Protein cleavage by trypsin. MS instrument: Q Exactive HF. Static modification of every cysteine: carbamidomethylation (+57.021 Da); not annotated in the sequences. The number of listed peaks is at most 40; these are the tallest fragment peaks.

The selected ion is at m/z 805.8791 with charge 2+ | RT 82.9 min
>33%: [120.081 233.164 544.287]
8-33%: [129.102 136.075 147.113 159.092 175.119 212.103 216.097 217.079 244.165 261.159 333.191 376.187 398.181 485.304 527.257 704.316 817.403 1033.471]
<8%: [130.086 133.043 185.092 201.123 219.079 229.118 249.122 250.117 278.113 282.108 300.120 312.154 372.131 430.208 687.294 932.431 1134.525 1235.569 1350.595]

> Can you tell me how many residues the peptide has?
The peptide is 13 residues long.

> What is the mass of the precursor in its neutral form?
The m/z less the proton mass (1.00728), all multiplied by 2, is 1609.744 Da.

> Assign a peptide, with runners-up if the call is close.
FLDTTTDICPNWK
Estimated confidence: firm

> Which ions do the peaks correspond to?
immonium F = 120.081, y1-H2O+ = 129.102, y1-NH3+ = 130.086, immonium C(cam) = 133.043, y1+ = 147.113, immonium W = 159.092, int(LD-CO) = 201.123, int(PN) = 212.103, int(DT) = 217.079, int(LD) = 229.118, a2+ = 233.164, b2+ = 261.159, y2+ = 333.191, int(CPN) = 372.131, b3+ = 376.187, int(PNW) = 398.181, y3-NH3+ = 430.208, y4-NH3+ = 527.257, y4+ = 544.287, y5-NH3+ = 687.294, y5+ = 704.316, y6+ = 817.403, y7+ = 932.431, y8+ = 1033.471, y9+ = 1134.525, y10+ = 1235.569, y11+ = 1350.595

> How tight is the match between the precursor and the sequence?
The error is -0.6 ppm relative to the theoretical m/z of 805.8796.